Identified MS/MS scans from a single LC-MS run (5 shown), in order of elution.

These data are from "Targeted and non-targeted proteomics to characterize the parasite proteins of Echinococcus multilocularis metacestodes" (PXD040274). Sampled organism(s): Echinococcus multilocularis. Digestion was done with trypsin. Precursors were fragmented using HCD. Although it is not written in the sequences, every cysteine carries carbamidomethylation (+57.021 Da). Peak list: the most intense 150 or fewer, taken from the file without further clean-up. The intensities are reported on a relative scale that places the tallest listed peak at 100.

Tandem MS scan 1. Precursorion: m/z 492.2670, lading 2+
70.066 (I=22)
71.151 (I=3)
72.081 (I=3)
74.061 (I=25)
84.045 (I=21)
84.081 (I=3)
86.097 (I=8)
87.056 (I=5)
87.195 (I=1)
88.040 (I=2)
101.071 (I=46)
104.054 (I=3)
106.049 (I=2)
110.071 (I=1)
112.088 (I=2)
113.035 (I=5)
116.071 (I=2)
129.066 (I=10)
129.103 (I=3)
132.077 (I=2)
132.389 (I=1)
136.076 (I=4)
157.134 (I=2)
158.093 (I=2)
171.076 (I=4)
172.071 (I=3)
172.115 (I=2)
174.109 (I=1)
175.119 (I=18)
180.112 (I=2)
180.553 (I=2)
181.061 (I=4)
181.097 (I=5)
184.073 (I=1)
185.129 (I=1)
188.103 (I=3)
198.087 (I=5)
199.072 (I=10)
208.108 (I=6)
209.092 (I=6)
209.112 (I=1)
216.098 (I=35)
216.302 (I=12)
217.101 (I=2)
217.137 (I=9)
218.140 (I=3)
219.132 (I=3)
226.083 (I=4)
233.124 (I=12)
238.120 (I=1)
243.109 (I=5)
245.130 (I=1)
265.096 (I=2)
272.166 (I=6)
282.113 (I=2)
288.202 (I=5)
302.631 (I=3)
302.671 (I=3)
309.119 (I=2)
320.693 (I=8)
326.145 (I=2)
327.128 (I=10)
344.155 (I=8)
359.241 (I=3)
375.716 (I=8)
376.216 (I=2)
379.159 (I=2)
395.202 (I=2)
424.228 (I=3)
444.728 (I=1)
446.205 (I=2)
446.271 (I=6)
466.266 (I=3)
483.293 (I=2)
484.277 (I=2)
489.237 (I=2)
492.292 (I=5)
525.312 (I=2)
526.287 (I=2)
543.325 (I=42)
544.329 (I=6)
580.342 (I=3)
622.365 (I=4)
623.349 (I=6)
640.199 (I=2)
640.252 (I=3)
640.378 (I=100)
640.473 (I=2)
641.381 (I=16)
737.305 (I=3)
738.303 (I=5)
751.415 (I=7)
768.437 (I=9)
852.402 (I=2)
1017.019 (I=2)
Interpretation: TNQPPSAIR, high, 99%
Bonds covered: 7 of 8 | Measured neutral mass: 982.519 Da
What each peak is: imm P = 70.066 | a1 = 74.061 | imm Q-NH3 = 84.045 | imm L/I = 86.097 | imm N = 87.056 | imm Q = 101.071 | imm R-NH3 = 112.088 | int. AI-CO = 157.134 | y1-NH3 = 158.093 | y1 = 175.119 | int. AI = 185.129 | a2 = 188.103 | b2-H2O = 198.087 | b2-NH3 = 199.072 | b2 = 216.098 | b2 13C = 217.101 | int. NQ = 243.109 | y5^2 = 272.166 | y2 = 288.202 | y6^2 = 320.693 | b3-H2O = 326.145 | b3-NH3 = 327.128 | b3 = 344.155 | y3 = 359.241 | y7-H2O^2 = 375.716 | y7-H2O^2 13C = 376.216 | y4 = 446.271 | int. PPSAI = 466.266 | y5-H2O = 525.312 | y5 = 543.325 | y5 13C = 544.329 | y6-H2O = 622.365 | y6-NH3 = 623.349 | y6 = 640.378 | y6 13C = 641.381 | y7-NH3 = 751.415 | y7 = 768.437

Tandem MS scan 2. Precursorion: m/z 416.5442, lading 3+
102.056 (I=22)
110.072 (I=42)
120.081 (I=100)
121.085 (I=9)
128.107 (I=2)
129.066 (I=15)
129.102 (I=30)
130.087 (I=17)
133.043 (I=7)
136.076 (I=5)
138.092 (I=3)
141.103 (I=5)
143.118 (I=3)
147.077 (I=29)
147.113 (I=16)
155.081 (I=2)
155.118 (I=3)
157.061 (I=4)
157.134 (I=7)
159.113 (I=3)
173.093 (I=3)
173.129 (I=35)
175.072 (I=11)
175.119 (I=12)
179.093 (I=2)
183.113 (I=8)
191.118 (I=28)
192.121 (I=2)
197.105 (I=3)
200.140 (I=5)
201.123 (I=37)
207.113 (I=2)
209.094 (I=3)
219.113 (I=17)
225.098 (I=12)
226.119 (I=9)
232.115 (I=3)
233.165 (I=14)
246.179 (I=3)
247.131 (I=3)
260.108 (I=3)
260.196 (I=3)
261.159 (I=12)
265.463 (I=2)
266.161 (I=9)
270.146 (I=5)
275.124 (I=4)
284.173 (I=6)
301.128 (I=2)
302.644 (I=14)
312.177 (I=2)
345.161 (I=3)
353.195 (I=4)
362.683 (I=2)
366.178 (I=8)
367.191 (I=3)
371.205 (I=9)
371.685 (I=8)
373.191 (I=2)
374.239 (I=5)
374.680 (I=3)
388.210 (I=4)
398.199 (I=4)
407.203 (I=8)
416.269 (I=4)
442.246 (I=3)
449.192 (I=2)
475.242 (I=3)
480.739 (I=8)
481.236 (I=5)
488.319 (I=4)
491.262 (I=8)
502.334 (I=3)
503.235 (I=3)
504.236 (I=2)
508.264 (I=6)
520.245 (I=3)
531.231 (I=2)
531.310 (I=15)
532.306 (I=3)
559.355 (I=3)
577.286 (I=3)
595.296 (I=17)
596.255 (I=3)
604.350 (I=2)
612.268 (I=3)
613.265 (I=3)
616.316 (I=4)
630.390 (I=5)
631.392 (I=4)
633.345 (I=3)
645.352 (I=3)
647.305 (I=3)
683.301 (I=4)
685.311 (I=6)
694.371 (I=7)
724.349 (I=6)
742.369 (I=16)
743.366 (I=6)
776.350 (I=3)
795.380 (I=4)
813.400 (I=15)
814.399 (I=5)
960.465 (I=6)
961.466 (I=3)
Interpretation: SSIFAFSHSHK, high, 99%
Bonds covered: 9 of 10 | Measured neutral mass: 1246.611 Da
What each peak is: imm H = 110.072 | imm F = 120.081 | imm F 13C = 121.085 | y1-H2O = 129.102 | y1-NH3 = 130.087 | a2 = 147.077 | y1 = 147.113 | b2-H2O = 157.061 | int. SI-CO = 173.129 | b2 = 175.072 | int. SI-H2O = 183.113 | int. FA-CO = 191.118 | int. FA-CO 13C = 192.121 | int. SH-CO = 197.105 | int. SI = 201.123 | int. FA = 219.113 | int. SH = 225.098 | int. IF-CO = 233.165 | int. IF = 261.159 | y2-H2O = 266.161 | b3-H2O = 270.146 | y2 = 284.173 | y3-H2O = 353.195 | y6-H2O^2 = 362.683 | y3 = 371.205 | y6^2 = 371.685 | y7-H2O^2 = 398.199 | y7^2 = 407.203 | int. SHSH = 449.192 | y8^2 = 480.739 | y4 = 508.264 | y5-H2O = 577.286 | y5 = 595.296 | y6-H2O = 724.349 | y6 = 742.369 | y6 13C = 743.366 | y7 = 813.400 | y7 13C = 814.399 | y8 = 960.465 | y8 13C = 961.466
Another precursor seems to contribute: DLHHICVLNK (3+, m/z 416.89): b3 = 366.178 | y3 = 374.239 | b4 = 503.235 | b6 = 776.350

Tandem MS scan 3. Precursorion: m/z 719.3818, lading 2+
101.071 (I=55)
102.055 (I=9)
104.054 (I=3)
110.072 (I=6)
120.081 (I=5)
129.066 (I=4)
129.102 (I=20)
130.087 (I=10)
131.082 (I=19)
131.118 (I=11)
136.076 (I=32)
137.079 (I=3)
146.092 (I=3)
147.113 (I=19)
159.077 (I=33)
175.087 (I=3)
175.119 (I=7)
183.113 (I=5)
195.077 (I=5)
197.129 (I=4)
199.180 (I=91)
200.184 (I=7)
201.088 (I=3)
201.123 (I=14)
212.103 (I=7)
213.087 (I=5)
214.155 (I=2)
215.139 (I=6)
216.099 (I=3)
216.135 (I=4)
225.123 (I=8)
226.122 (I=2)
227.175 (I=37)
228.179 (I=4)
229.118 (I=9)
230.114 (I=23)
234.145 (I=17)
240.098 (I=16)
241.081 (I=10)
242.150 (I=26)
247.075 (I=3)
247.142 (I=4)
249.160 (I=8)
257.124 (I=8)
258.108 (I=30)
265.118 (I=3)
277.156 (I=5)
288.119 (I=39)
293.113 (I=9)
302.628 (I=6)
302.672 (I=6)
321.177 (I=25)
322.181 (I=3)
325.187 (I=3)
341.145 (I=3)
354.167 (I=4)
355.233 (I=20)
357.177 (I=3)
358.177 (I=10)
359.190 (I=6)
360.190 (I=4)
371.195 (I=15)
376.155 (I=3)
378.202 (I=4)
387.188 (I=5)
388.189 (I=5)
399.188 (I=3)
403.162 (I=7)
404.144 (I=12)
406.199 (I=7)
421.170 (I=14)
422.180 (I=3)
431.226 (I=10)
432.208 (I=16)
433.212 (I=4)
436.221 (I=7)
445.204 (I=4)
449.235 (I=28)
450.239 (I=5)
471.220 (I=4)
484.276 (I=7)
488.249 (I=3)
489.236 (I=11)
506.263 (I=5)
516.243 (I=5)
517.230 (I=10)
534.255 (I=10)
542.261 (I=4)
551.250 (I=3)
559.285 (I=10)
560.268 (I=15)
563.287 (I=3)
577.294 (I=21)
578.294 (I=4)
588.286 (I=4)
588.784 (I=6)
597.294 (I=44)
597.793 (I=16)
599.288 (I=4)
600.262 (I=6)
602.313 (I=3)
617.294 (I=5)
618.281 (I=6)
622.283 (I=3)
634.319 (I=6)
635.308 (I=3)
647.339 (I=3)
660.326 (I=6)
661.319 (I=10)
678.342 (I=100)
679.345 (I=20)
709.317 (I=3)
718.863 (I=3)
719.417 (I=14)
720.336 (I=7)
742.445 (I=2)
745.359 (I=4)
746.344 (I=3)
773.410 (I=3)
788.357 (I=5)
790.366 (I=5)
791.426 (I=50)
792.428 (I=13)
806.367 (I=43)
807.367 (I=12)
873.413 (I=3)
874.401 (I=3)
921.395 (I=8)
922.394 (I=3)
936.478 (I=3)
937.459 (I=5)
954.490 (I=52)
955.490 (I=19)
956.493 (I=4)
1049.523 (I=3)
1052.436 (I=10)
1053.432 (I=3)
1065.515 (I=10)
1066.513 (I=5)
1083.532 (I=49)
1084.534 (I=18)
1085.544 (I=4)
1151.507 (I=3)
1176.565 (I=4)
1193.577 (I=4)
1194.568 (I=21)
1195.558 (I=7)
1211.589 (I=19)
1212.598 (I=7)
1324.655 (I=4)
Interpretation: ILQEYITQQSSK, high, 99%
Bonds covered: 10 of 11 | Measured neutral mass: 1436.749 Da
What each peak is: imm Q = 101.071 | imm E = 102.055 | y1-H2O = 129.102 | y1-NH3 = 130.087 | imm Y = 136.076 | imm Y 13C = 137.079 | y1 = 147.113 | int. IT-H2O = 197.129 | a2 = 199.180 | a2 13C = 200.184 | int. TQ-H2O = 212.103 | int. LQ-CO = 214.155 | int. IT = 215.139 | int. QS = 216.099 | y2-H2O = 216.135 | b2 = 227.175 | b2 13C = 228.179 | int. TQ = 230.114 | y2 = 234.145 | int. QE-H2O = 240.098 | int. LQ = 242.150 | int. YI-CO = 249.160 | int. QQ = 257.124 | int. QE = 258.108 | int. EY-CO = 265.118 | int. YI = 277.156 | int. EY = 293.113 | y3 = 321.177 | y3 13C = 322.181 | b3 = 355.233 | int. YIT-H2O = 360.190 | int. LQE = 371.195 | int. YIT = 378.202 | int. EYI-H2O = 388.189 | int. QEY-H2O = 403.162 | int. EYI = 406.199 | int. QEY = 421.170 | y4-H2O = 431.226 | y4-NH3 = 432.208 | y4-NH3 13C = 433.212 | int. TQQS = 445.204 | y4 = 449.235 | y4 13C = 450.239 | b4 = 484.276 | int. YITQ = 506.263 | int. LQEY = 534.255 | y5-H2O = 559.285 | y5-NH3 = 560.268 | y5 = 577.294 | y5 13C = 578.294 | y10-H2O^2 = 597.294 | y10-H2O^2 13C = 597.793 | b5 = 647.339 | y6-H2O = 660.326 | y6-NH3 = 661.319 | y6 = 678.342 | y6 13C = 679.345 | y7-H2O = 773.410 | y7 = 791.426 | y7 13C = 792.428 | y8-H2O = 936.478 | y8-NH3 = 937.459 | y8 = 954.490 | y8 13C = 955.490 | y8 13C2 = 956.493 | y9-H2O = 1065.515 | y9-H2O 13C = 1066.513 | y9 = 1083.532 | y9 13C = 1084.534 | y9 13C2 = 1085.544 | y10-H2O = 1193.577 | y10-NH3 = 1194.568 | y10 = 1211.589 | y10 13C = 1212.598
Another precursor seems to contribute: SAEVM[+15.9949]DPSADWSK (2+, m/z 719.81): b2 = 159.077 | b3 = 288.119 | b4 = 387.188 | y9 = 1052.436 | y10 = 1151.507

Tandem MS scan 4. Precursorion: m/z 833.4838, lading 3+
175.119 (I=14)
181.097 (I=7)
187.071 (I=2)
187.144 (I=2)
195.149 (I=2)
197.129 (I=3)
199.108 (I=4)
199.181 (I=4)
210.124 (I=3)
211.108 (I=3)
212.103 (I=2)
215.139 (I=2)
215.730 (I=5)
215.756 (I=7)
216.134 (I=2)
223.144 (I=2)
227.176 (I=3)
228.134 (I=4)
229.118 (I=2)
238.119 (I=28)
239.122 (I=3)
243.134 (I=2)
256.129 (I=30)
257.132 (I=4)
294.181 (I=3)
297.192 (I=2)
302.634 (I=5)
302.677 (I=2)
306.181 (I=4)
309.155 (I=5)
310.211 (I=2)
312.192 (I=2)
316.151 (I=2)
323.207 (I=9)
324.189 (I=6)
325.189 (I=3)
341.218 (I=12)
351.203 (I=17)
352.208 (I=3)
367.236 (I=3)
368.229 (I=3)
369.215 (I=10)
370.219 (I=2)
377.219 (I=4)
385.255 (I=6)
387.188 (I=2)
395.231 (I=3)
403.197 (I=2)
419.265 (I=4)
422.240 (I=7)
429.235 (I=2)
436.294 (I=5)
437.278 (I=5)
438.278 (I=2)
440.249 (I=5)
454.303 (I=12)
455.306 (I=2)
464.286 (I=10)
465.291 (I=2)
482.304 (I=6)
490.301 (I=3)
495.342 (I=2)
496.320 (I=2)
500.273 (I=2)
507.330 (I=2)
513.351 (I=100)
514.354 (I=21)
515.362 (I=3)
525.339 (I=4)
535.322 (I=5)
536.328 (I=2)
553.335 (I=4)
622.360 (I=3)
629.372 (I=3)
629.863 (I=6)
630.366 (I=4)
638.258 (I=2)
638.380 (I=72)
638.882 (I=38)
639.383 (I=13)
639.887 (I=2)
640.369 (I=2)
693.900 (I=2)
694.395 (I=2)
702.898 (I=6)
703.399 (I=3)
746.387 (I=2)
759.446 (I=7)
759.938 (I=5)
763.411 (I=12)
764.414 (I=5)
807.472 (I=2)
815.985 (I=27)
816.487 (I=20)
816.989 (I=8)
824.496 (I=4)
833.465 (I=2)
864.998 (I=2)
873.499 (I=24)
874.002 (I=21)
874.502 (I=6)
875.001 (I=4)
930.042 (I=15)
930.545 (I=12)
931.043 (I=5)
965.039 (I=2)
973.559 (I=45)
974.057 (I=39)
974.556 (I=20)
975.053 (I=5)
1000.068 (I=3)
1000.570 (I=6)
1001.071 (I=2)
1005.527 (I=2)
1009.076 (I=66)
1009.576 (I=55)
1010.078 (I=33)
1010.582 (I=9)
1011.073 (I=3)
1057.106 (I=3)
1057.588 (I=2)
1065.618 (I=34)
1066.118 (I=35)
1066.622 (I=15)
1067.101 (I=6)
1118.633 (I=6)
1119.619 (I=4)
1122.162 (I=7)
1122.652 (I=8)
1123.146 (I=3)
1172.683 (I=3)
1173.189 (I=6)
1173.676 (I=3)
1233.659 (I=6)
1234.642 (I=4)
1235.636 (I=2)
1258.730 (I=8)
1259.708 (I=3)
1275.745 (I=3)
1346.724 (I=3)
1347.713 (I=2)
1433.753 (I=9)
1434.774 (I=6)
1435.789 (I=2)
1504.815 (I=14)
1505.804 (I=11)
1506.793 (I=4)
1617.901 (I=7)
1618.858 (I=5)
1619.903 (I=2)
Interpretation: GPTLLASIDLIEPPTRPVDKPLR, high, 99%
Bonds covered: 15 of 22 | Measured neutral mass: 2497.430 Da
What each peak is: y1 = 175.119 | int. PT-H2O = 181.097 | int. TL-CO = 187.144 | int. PV = 197.129 | int. PT = 199.108 | int. LL-CO = 199.181 | int. TL = 215.139 | int. LL = 227.176 | a3 = 228.134 | int. ID = 229.118 | b3-H2O = 238.119 | b3-H2O 13C = 239.122 | int. IE = 243.134 | b3 = 256.129 | b3 13C = 257.132 | int. PTL-H2O = 294.181 | y5-NH3^2 = 306.181 | int. PTL = 312.192 | int. SID = 316.151 | a4 = 341.218 | b4-H2O = 351.203 | b4-H2O 13C = 352.208 | y3-NH3 = 368.229 | b4 = 369.215 | b4 13C = 370.219 | y3 = 385.255 | int. ASID = 387.188 | int. SIDL = 429.235 | int. PVDK = 440.249 | b5-H2O = 464.286 | b5-H2O 13C = 465.291 | y4-H2O = 495.342 | y4-NH3 = 496.320 | y4 = 513.351 | y4 13C = 514.354 | y4 13C2 = 515.362 | a6 = 525.339 | b6-H2O = 535.322 | b6-H2O 13C = 536.328 | b6 = 553.335 | b7-H2O = 622.360 | y11-H2O^2 = 629.372 | y11-NH3^2 = 629.863 | y11-NH3^2 13C = 630.366 | y11^2 = 638.380 | y11^2 13C = 638.882 | y11^2 13C2 = 639.383 | y11^2 13C3 = 639.887 | b7 = 640.369 | y12-H2O^2 = 693.900 | y12^2 = 702.898 | y12^2 13C = 703.399 | y13^2 = 759.446 | y7-NH3 = 807.472 | y14^2 = 815.985 | y14^2 13C = 816.487 | y14^2 13C2 = 816.989 | y7 = 824.496 | y15^2 = 873.499 | y15^2 13C = 874.002 | y15^2 13C2 = 874.502 | y15^2 13C3 = 875.001 | y16^2 = 930.042 | y16^2 13C = 930.545 | y16^2 13C2 = 931.043 | y17-NH3^2 = 965.039 | y17^2 = 973.559 | y17^2 13C = 974.057 | y17^2 13C2 = 974.556 | y17^2 13C3 = 975.053 | y18-H2O^2 = 1000.068 | y18-NH3^2 = 1000.570 | y18-NH3^2 13C = 1001.071 | y18^2 = 1009.076 | y18^2 13C = 1009.576 | y18^2 13C2 = 1010.078 | y18^2 13C3 = 1010.582 | y19-NH3^2 = 1057.106 | b20^2 = 1057.588 | y19^2 = 1065.618 | y19^2 13C = 1066.118 | y19^2 13C2 = 1066.622 | y20^2 = 1122.162 | y21^2 = 1172.683 | y21^2 13C = 1173.189 | y11-NH3 = 1258.730 | y11 = 1275.745

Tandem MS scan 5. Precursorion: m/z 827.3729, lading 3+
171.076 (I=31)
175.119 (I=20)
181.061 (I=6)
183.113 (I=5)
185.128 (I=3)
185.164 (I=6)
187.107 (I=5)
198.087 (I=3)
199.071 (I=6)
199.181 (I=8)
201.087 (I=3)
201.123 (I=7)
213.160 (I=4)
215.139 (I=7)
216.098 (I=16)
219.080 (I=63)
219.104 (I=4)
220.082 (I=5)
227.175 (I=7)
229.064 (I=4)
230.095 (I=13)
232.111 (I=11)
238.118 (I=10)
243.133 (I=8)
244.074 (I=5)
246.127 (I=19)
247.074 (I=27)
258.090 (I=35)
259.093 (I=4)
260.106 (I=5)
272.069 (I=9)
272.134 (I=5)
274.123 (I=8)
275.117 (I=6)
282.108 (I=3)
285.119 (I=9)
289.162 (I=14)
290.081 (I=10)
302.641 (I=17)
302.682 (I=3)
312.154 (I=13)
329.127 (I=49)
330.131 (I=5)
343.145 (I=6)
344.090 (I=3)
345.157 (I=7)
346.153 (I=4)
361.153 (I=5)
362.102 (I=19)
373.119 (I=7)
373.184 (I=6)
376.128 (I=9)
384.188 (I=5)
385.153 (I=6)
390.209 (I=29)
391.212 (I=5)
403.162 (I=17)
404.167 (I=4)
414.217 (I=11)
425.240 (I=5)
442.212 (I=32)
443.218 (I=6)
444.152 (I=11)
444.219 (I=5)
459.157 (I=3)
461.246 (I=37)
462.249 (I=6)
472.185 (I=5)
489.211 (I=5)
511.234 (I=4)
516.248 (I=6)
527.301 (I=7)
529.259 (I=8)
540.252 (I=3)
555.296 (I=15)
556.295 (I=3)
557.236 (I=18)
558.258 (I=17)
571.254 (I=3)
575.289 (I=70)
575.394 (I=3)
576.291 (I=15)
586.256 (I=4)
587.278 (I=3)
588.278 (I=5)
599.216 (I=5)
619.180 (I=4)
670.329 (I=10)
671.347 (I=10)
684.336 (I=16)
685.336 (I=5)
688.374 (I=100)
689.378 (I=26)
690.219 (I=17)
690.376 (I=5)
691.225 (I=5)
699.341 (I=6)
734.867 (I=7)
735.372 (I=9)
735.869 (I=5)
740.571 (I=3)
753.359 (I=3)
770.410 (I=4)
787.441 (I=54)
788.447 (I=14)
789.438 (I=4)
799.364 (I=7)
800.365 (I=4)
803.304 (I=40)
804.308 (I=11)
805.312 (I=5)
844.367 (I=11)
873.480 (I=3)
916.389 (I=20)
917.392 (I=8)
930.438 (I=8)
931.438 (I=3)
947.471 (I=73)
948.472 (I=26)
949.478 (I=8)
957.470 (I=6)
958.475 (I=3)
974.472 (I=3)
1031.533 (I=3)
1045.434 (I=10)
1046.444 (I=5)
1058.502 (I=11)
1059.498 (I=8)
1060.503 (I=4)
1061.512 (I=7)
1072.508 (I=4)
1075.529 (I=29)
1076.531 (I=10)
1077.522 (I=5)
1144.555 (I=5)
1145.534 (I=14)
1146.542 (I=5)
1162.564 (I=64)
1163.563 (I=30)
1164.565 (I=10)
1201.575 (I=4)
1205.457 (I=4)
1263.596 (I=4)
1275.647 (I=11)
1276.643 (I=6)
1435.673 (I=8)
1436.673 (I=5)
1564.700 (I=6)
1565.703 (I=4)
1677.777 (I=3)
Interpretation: DMDPCALLECISQCVLNATNR, high, 99%
Bonds covered: 19 of 20 | Measured neutral mass: 2479.097 Da
What each peak is: y1 = 175.119 | int. IS-H2O = 183.113 | int. AL = 185.128 | int. VL-CO = 185.164 | int. SQ-H2O = 198.087 | int. LL-CO = 199.181 | int. IS = 201.123 | int. VL = 213.160 | int. LE-CO = 215.139 | int. SQ = 216.098 | a2 = 219.080 | a2 13C = 220.082 | int. LL = 227.175 | b2-H2O = 229.064 | int. PC-CO = 230.095 | int. CV-CO = 232.111 | int. LE = 243.133 | int. CI-CO = 246.127 | b2 = 247.074 | int. PC = 258.090 | int. PC 13C = 259.093 | int. CV = 260.106 | int. EC-H2O = 272.069 | y2-NH3 = 272.134 | int. CI = 274.123 | y2 = 289.162 | int. EC = 290.081 | int. PCA = 329.127 | int. PCA 13C = 330.131 | int. CIS-H2O = 343.145 | b3-H2O = 344.090 | int. CAL = 345.157 | int. CIS = 361.153 | b3 = 362.102 | int. DPC = 373.119 | y3-NH3 = 373.184 | int. SQC = 376.128 | int. LEC-H2O = 385.153 | y3 = 390.209 | y3 13C = 391.212 | int. LEC = 403.162 | int. LEC 13C = 404.167 | int. PCAL = 442.212 | int. PCAL 13C = 443.218 | int. DPCA = 444.152 | b4 = 459.157 | y4 = 461.246 | y4 13C = 462.249 | int. CISQ = 489.211 | int. LLEC = 516.248 | y9-H2O^2 = 529.259 | int. PCALL = 555.296 | int. PCALL 13C = 556.295 | y5-NH3 = 558.258 | y5 = 575.289 | y5 13C = 576.291 | b5 = 619.180 | y6-NH3 = 671.347 | int. PCALLE = 684.336 | int. PCALLE 13C = 685.336 | y6 = 688.374 | y6 13C = 689.378 | b6 = 690.219 | y6 13C2 = 690.376 | b6 13C = 691.225 | y7-NH3 = 770.410 | y7 = 787.441 | y7 13C = 788.447 | b7 = 803.304 | b7 13C = 804.308 | b7 13C2 = 805.312 | b8 = 916.389 | b8 13C = 917.392 | y8-NH3 = 930.438 | y8-NH3 13C = 931.438 | y8 = 947.471 | y8 13C = 948.472 | y8 13C2 = 949.478 | b9 = 1045.434 | b9 13C = 1046.444 | y9-NH3 = 1058.502 | y9-NH3 13C = 1059.498 | y9-NH3 13C2 = 1060.503 | y9 = 1075.529 | y9 13C = 1076.531 | y10-H2O = 1144.555 | y10-NH3 = 1145.534 | y10-NH3 13C = 1146.542 | y10 = 1162.564 | y10 13C = 1163.563 | y10 13C2 = 1164.565 | b10 = 1205.457 | y11 = 1275.647 | y11 13C = 1276.643 | y12 = 1435.673 | y12 13C = 1436.673